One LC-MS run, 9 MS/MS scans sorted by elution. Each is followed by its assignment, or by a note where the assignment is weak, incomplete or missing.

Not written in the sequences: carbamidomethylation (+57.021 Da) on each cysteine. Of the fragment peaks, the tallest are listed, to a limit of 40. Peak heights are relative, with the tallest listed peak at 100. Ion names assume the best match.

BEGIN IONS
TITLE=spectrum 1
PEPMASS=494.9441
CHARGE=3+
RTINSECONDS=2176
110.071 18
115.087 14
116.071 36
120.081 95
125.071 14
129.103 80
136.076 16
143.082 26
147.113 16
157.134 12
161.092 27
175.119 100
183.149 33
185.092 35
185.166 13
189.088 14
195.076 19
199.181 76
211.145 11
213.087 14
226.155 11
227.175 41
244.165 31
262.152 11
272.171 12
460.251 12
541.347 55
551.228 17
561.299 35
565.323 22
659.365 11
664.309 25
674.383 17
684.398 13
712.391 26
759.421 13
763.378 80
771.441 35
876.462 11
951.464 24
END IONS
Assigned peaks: Imm-H 110.071 | Imm-F 120.081 | y1 175.119 | y4 460.251 | y5 561.299 | b5 565.323 | y6 674.383 | a6 684.398 | b6 712.391 | y7 771.441
Likeliest peptide: TRVHAFPLTGIDR
Posterior probability: 99%
Chemical formula: C66H107N21O18; Error: +0.1 ppm; Precursor neutral mass: 1481.810 Da

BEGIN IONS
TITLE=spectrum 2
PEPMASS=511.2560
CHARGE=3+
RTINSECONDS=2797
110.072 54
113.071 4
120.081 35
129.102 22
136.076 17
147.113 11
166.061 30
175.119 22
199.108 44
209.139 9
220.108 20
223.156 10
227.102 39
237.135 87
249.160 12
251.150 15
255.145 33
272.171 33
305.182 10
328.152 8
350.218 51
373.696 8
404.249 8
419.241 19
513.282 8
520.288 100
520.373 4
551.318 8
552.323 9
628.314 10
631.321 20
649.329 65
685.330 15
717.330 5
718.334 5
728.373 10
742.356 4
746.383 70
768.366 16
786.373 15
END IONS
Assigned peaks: Imm-H 110.072 | Imm-F 120.081 | Imm-Y 136.076 | y1 175.119 | internal TP 199.108 | a2 209.139 | internal HL-CO 223.156 | internal PE 227.102 | b2 237.135 | internal HL 251.150 | y2-NH3 255.145 | y2 272.171 | internal TPE 328.152 | b3 350.218 | y6++ 373.696 | y3 419.241 | b4 513.282 | y4 520.288 | b5 628.314 | y5-H2O 631.321 | y5 649.329 | b6 685.330 | y6-H2O 728.373 | y6 746.383 | b7-H2O 768.366 | b7 786.373
Likeliest peptide: VHLYDGTPETFPR
Posterior probability: 99%
Chemical formula: C70H102N18O21; Error: -0.3 ppm; Precursor neutral mass: 1530.746 Da

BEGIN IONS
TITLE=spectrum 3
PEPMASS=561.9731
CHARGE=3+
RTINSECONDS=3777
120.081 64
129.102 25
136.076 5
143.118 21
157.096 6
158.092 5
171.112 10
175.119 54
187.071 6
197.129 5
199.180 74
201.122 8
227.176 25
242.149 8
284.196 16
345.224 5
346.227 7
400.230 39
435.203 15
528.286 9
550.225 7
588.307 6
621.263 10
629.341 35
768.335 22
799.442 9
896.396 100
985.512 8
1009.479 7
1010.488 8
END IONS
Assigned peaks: a2 129.102 | b2 157.096 | y1-NH3 158.092 | y1 175.119 | internal LGA 242.149 | y3 400.230 | y4 528.286 | y5 629.341 | y7 799.442 | y9 985.512
Likeliest peptide: VGSTLGALGEGLTQPQR
Posterior probability: 90%
Chemical formula: C71H122N22O25; Error: +1.4 ppm; Precursor neutral mass: 1682.897 Da
Probable second peptide in the scan: ILGAFADEMR (2+), giving b2 227.176 | b3 284.196 | y3 435.203 | y4 550.225 | y5 621.263 | y6 768.335 | y8 896.396 | y9 1009.479

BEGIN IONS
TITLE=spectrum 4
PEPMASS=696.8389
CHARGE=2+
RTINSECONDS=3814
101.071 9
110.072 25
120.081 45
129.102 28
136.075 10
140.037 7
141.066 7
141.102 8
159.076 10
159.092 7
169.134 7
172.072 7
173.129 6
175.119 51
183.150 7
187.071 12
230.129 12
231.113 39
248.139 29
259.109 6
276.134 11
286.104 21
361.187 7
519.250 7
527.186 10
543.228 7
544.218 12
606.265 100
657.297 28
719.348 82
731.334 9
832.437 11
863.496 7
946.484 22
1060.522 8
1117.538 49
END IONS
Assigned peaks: a1 101.071 | Imm-F 120.081 | internal GE-CO 159.076 | internal GN 172.072 | y1 175.119 | internal GE 187.071 | a2 248.139 | b2-NH3 259.109 | b2 276.134 | y3 361.187 | b5-H2O 543.228 | b5-NH3 544.218 | y6 606.265 | b6-NH3 657.297 | y7 719.348 | y8 832.437 | y9 946.484 | y10 1060.522 | y11 1117.538
Likeliest peptide: QFGNNLLGGMGER
Posterior probability: 99%
Chemical formula: C58H93N19O19S; Error: +1.2 ppm; Precursor neutral mass: 1391.663 Da

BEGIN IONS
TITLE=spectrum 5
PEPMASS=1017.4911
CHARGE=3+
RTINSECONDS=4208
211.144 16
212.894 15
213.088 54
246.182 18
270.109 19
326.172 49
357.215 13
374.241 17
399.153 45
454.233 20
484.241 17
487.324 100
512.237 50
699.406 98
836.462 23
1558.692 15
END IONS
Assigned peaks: b2 211.144 | internal PD 213.088 | y2 246.182 | internal PDG 270.109 | b3 326.172 | y3-NH3 357.215 | y3 374.241 | internal PDGE 399.153 | internal PDIQ 454.233 | a5 484.241 | y4 487.324 | b5 512.237 | y6 699.406 | y7 836.462 | b15 1558.692
Likeliest peptide: LPDGEGM[+15.9949]TPTSEIVDRWNAEHPDIQVK
Posterior probability: 90%
Chemical formula: C131H204N36O46S; Error: +2.1 ppm; Precursor neutral mass: 3049.451 Da

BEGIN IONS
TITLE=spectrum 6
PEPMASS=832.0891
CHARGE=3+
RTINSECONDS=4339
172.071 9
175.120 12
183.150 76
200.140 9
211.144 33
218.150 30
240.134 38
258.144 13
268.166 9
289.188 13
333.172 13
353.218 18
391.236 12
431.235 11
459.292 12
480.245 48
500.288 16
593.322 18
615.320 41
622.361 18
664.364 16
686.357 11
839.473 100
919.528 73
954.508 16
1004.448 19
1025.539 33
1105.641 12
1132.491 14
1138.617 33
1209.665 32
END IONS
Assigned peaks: y2-H2O 200.140 | y2 218.150 | b3-H2O 240.134 | b3 258.144 | internal GIP 268.166 | y3 289.188 | y5 459.292 | internal PLGPD 480.245 | b7 622.361 | y9 919.528 | y11 1105.641
Likeliest peptide: SGIPLGPDHEEEQSVSPIYGLAKA
Posterior probability: 90%
Chemical formula: C110H172N28O38; Error: +2.7 ppm; Precursor neutral mass: 2493.245 Da

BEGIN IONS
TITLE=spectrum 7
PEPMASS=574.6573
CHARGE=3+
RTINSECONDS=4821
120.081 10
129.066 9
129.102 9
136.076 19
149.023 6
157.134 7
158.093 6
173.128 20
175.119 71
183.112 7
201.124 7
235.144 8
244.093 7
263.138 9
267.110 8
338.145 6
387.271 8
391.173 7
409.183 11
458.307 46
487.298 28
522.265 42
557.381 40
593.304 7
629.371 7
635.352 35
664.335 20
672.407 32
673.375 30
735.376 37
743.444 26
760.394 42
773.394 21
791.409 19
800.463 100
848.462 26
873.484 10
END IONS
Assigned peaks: internal GA 129.066 | y1-NH3 158.093 | internal LS-CO 173.128 | y1 175.119 | internal LS-H2O 183.112 | internal LS 201.124 | internal GAD 244.093 | b2 267.110 | b3 338.145 | y3 387.271 | b4-H2O 391.173 | b4 409.183 | y4 458.307 | b5 522.265 | y5 557.381 | b6 635.352 | y6 672.407 | y7 743.444 | b8-H2O 791.409 | y8 800.463
Likeliest peptide: EHAALLSSLGADVALVR
Posterior probability: 99%
Chemical formula: C75H128N22O24; Error: +1.7 ppm; Precursor neutral mass: 1720.950 Da

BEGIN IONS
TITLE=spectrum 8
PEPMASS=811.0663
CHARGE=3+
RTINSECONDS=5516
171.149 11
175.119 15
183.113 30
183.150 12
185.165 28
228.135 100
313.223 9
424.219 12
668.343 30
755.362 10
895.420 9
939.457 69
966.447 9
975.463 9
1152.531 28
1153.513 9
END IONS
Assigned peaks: b3 228.135 | y4 424.219 | y6 668.343 | y9 939.457
Likeliest peptide: AGVIWANTFNRFDPSSPFGGYK
Posterior probability: 60%
Could also be: something unlisted (confidence 40%)
Precursor neutral mass: 2430.177 Da

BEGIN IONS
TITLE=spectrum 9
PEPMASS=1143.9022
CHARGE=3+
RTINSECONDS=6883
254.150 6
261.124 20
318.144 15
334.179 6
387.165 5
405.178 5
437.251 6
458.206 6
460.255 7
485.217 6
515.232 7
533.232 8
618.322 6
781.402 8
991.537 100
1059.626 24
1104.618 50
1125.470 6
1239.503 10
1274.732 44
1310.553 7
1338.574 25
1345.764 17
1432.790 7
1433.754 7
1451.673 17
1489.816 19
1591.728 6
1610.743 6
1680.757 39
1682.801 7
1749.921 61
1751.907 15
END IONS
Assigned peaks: internal PY 261.124 | internal PYG 318.144 | internal AYV 334.179 | internal PYGS 405.178 | y3 437.251 | b4 485.217 | internal PYGSAG 533.232 | y6 781.402 | y8 991.537 | y9 1104.618 | b10 1125.470 | b12 1239.503 | y11 1274.732 | b13 1338.574 | y12 1345.764 | y13 1432.790 | b14 1451.673 | y14 1489.816 | b16-H2O 1591.728 | b17 1680.757 | y16 1749.921
Likeliest peptide: AEHFGGYTFDGGVISAAPYGSAGILPISWAYVR
Posterior probability: 90%
Chemical formula: C161H229N39O45; Error: +0.5 ppm; Precursor neutral mass: 3428.685 Da

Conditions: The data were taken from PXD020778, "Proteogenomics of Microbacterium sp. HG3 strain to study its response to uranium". The sample was obtained from Microbacterium sp. Recorded for this sample: strain: HG3. The protease here was trypsin. Mass spectrometer: Q Exactive HF.